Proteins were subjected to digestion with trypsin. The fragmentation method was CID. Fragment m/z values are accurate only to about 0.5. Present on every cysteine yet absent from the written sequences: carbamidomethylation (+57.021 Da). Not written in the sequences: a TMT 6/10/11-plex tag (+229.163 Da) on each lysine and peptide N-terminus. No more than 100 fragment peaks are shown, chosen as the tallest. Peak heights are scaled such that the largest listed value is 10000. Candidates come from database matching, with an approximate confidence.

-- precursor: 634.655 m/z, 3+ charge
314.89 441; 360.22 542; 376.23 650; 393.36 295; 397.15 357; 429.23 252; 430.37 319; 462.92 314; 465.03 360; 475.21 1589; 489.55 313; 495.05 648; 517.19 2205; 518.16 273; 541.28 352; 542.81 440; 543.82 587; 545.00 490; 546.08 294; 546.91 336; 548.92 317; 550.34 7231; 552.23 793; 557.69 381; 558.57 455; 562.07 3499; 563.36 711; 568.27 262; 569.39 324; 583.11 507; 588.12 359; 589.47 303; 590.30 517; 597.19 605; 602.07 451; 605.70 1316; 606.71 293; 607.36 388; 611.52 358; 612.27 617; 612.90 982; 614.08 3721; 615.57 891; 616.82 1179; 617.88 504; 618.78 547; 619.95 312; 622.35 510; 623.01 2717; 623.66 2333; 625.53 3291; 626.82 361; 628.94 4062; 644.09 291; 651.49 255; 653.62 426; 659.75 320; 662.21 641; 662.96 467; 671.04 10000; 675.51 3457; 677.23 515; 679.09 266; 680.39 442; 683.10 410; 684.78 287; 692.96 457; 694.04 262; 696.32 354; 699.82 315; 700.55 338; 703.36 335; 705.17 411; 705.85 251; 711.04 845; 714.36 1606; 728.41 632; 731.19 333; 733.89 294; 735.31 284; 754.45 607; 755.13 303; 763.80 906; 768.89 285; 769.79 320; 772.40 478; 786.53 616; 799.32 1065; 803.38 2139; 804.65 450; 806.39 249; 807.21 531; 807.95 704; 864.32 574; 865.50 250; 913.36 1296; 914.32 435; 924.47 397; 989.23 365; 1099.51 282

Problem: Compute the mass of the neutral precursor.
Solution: 1900.943 Da, calculated as (m/z − 1.00728) × 3.

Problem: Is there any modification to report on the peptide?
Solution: No, nothing to report.

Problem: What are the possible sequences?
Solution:
* MGVPNANWQLSDANR - 99%

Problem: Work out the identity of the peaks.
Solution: 671.04 b10++ | 550.34 b8++ | 628.94 precursor-H2O+++ | 614.08 b9++ or b4 | 562.07 y5 | 675.51 y6 | 517.19 b3 | 803.38 y7 | 714.36 b11++ | 475.21 y4 | 605.70 b9-H2O++ or b9-NH3++ | 913.36 b7 | 799.32 b6 | 728.41 b5 | 360.22 y3 | 914.32 b7 iso1 | 1099.51 b8 | 518.16 b3 iso1

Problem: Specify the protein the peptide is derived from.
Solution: Phosphatidylinositol-3,5-bisphosphate 3-phosphatase MTMR6 (Mtmr6, Q8VE11, Mus musculus), residues 137 to 151.

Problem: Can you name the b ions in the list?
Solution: b3, b5, b6, b7, b8, b10 and b11.

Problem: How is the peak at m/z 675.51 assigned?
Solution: m/z 675.51 is assigned as y6, that is, the last 6 residues (LSDANR), charge 1+.